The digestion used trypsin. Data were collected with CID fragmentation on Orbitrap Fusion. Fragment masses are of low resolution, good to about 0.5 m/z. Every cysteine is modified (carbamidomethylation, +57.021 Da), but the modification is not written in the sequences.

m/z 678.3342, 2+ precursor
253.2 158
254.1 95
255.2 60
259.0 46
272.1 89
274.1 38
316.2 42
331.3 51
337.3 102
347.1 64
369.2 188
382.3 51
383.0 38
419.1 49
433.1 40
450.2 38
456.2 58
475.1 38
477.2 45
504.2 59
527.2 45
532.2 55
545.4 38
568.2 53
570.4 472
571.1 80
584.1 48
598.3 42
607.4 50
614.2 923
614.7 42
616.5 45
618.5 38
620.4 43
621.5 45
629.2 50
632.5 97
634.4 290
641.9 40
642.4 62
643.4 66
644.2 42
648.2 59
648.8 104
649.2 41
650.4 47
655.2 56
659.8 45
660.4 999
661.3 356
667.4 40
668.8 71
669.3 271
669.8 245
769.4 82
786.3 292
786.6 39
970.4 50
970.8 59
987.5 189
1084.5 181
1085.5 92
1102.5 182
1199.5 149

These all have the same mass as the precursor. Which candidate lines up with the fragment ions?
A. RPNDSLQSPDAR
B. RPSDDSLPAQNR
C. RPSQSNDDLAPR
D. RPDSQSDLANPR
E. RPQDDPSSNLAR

Answer: D
A count of matched b and y ions gives 7 for A, 5 for B, 8 for C, 13 for D and 4 for E.

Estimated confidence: almost certain, 99%
Marked peaks: 272.1 [y2]; 369.2 [b3]; 456.2 [b4]; 570.4 [y5]; 584.1 [b5]; 667.4 [y6-H2O]; 669.3 [precursor-H2O^2]; 769.4 [b7-NH3]; 786.3 [b7]; 987.5 [y9]; 1084.5 [b10]; 1085.5 [b10 isotope]; 1102.5 [y10]; 1199.5 [y11]